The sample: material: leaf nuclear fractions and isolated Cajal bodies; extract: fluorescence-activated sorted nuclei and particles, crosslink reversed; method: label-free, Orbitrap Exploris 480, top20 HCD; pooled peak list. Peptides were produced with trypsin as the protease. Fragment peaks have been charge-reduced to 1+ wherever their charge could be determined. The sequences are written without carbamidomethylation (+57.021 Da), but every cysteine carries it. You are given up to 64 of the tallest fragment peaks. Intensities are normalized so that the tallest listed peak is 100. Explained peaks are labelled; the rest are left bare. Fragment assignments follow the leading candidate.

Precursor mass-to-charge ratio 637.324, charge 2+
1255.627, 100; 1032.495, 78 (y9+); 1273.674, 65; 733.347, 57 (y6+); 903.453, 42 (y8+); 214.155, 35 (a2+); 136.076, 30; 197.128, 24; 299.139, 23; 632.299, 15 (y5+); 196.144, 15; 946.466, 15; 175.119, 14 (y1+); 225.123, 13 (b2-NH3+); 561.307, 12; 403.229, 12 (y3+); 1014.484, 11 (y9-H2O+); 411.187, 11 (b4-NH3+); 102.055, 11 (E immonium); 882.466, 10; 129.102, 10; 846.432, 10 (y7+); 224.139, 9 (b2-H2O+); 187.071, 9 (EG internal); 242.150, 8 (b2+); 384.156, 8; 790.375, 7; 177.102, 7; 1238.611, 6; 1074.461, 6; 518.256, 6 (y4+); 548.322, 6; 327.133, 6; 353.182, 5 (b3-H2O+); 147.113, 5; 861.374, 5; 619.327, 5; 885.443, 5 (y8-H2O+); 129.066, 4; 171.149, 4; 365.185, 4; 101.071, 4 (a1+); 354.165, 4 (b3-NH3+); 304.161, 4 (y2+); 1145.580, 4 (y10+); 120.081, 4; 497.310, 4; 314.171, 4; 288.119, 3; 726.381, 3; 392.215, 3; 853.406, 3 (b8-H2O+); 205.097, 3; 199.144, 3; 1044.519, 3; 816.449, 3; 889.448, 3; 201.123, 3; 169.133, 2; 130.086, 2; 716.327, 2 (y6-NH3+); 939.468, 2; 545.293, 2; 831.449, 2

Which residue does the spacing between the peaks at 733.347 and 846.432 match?
gap=113.085; residue=leucine or isoleucine (L/I); residue mass=113.084

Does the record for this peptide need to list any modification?
None to report.

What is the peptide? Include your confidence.
1) QIEGLTNDVER [very high, 99%]

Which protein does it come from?
FKBP12-interacting protein of 37 kDa-like (LOC104224278, A0A1U7WHS9, Nicotiana sylvestris), residues 265 to 275 (other genes whose proteins hold it: 4).